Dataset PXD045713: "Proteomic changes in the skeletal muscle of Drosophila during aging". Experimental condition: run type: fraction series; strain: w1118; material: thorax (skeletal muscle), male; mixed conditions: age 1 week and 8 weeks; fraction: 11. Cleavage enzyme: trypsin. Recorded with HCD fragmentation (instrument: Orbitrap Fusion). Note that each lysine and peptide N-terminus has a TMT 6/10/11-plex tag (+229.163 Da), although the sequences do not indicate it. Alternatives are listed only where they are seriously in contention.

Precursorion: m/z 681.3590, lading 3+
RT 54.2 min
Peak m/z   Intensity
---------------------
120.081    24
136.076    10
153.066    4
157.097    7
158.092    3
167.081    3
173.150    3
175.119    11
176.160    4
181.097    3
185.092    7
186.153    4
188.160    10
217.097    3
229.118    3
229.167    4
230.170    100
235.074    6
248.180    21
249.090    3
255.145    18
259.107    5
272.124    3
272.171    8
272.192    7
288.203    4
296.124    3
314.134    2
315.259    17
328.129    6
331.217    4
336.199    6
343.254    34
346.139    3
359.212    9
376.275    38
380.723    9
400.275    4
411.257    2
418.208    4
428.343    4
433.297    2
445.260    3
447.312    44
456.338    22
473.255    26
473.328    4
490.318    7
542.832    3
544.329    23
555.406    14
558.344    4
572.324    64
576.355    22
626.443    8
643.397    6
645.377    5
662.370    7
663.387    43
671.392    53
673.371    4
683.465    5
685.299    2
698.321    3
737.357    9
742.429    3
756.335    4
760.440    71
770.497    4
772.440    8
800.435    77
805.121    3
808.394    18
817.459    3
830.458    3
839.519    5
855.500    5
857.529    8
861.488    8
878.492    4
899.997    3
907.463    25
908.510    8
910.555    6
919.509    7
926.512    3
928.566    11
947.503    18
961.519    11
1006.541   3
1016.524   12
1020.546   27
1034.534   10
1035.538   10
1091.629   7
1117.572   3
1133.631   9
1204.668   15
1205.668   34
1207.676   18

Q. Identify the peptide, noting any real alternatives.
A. ENVVEFSM[Oxidation]TPSEAK [fairly high]

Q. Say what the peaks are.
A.
| m/z | ion |
|---|---|
| 230.170 | cleaved tag |
| 800.435 | b5 |
| 760.440 | y5 |
| 572.324 | b3 |
| 671.392 | b4 |
| 447.312 | y2 |
| 663.387 | y4 |
| 376.275 | y1 |
| 473.255 | b2 |
| 120.081 | F immonium |
| 544.329 | a3 |
| 576.355 | y3 |
| 947.503 | b6 |
| 1016.524 | b7-H2O |
| 1035.538 | b7 M+1 |
| 1034.534 | b7 |
| 359.212 | b1 |
| 380.723 | y5 2+ |
| 861.488 | y6 |
| 772.440 | a5 |
| 185.092 | internal-PS |
| 919.509 | a6 |
| 157.097 | internal-PS-CO |
| 235.074 | internal-SM[Oxidation] |
| 643.397 | a4 |
| 645.377 | y4-H2O |
| 558.344 | y3-H2O |
| 331.217 | a1 |
| 742.429 | y5-H2O |
| 229.118 | internal-VE |
| 167.081 | internal-PS-H2O |
| 296.124 | internal-PSE-H2O |
| 249.090 | internal-M[Oxidation]T |
| 445.260 | a2 |
| 1117.572 | b8-CH4SO |
| 1006.541 | a7 |
| 314.134 | internal-PSE |